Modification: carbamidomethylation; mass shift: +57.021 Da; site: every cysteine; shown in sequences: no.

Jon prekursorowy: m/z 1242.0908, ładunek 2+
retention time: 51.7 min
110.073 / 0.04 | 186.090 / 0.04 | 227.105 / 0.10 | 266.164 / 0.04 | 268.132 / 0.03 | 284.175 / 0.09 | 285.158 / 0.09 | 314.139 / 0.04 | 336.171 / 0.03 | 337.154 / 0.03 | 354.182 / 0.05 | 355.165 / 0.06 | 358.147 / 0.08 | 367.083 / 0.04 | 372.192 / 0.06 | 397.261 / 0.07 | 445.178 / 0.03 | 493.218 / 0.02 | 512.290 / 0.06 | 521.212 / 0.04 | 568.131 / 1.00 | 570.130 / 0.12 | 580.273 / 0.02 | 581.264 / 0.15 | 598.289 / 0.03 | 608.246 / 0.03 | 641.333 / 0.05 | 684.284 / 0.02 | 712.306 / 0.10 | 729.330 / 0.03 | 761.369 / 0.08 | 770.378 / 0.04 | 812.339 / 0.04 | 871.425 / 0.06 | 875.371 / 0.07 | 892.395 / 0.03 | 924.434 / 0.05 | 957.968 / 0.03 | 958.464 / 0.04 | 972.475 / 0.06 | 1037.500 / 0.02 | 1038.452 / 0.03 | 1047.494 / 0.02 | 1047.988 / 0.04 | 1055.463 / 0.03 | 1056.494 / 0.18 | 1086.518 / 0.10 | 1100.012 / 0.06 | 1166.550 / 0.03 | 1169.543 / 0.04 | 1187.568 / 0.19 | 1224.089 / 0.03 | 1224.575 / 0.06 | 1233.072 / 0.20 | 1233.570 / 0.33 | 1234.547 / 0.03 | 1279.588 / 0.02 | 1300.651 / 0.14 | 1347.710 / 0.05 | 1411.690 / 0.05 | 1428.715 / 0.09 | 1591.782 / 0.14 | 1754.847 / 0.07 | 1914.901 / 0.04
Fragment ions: y2 = 284.175, y3 = 397.261, y4 = 512.290, y5 = 641.333, y6 = 770.378, y7 = 871.425, y8 = 972.475, y9 = 1086.518, y10 = 1187.568, y11 = 1300.651, y12 = 1428.715, y13 = 1591.782, y14 = 1754.847, y17^2 = 1056.494, y18^2 = 1100.012, b2 = 186.090, b3 = 285.158, b4 = 372.192, b6 = 598.289, b7 = 729.330, b8 = 892.395, b9 = 1055.463, y2-H2O = 266.164, y12-NH3 = 1411.690, y17-H2O^2 = 1047.494, y17-NH3^2 = 1047.988, b3-NH3 = 268.132, b4-H2O = 354.182, b4-NH3 = 355.165, b6-NH3 = 581.264, b7-NH3 = 712.306, b8-NH3 = 875.371, b11-NH3 = 1279.588, p-NH3^2 = 1233.570, internal-PE = 227.105, internal-SPE = 314.139, internal-PEM = 358.147, internal-SPEM = 445.178, internal-PEMY = 521.212, internal-PEMYYQ = 812.339, imm H = 110.073
Sequence: QGVSPEMYYQLTNTTEEDLHK
Confidence in the match: 0.99
Mods: none | Mass error: +14.0 ppm | Share of listed intensity explained: 59% | Backbone bonds with an ion: 17 of 20 | From protein: Trigger factor (tig, A0AAW9JRS1) | Protein positions: 327-347 | Organism: Carnobacterium maltaromaticum | Measured neutral mass: 2482.167 Da | Order not fixed by the main ion series: Q1-G2, P5-E6, H20-K21

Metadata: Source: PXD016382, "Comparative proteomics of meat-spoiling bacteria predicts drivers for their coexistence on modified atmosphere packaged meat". Experimental condition: material: bacterial cells; medium: meat simulation medium; time: exponential growth phase. Cleavage enzyme: trypsin. These are HCD spectra acquired on Q Exactive HF-X.